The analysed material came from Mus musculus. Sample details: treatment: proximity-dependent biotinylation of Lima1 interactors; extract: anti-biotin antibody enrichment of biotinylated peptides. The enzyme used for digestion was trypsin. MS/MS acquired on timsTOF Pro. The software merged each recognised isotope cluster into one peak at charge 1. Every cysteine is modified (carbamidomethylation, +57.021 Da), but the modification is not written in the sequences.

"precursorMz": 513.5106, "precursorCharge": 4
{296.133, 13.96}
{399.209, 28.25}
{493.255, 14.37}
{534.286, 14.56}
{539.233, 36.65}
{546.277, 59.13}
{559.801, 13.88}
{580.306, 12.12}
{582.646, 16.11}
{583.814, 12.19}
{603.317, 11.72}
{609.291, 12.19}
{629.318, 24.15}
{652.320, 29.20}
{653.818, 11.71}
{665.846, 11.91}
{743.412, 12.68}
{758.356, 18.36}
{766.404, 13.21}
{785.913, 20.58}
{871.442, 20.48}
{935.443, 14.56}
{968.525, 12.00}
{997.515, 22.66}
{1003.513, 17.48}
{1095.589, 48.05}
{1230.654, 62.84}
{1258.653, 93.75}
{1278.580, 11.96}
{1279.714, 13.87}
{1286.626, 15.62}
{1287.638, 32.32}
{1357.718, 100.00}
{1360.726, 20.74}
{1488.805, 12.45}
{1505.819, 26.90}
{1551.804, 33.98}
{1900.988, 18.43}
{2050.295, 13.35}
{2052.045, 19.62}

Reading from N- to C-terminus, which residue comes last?
Arginine, i.e. R.

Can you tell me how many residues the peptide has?
Peptide length = 17 residues.

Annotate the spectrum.
399.209 = y3 +SHR; 546.277 = y4 +F; 935.443 = y7 +LEM[Oxidation]; 1286.626 = y10 +HTL; 296.133 = b3 +SHA; 539.233 = b5 +WG; 652.320 = b6 +I; 1003.513 = b9 +LHT; 629.318 = y5-64; 758.356 = y6-64; 871.442 = y7-64; 1505.819 = y13-64; 1551.804 = y13-18; 493.255 = b9-18^2+

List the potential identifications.
SHAWGILHTLLEM[Oxidation]FSHR
Conf.: 99%
Could also be: -

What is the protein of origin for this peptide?
Mediator of RNA polymerase II transcription subunit 23 (Med23, Q80YQ2), residues 595 to 611.

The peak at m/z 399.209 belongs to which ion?
m/z 399.209 is labelled y3, which refers to the last 3 residues (SHR), charge 1+.

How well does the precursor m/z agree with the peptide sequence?
Since the calculated m/z is 513.5125, the error works out to -3.6 ppm.

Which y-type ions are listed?
y3, y4, y7 and y10.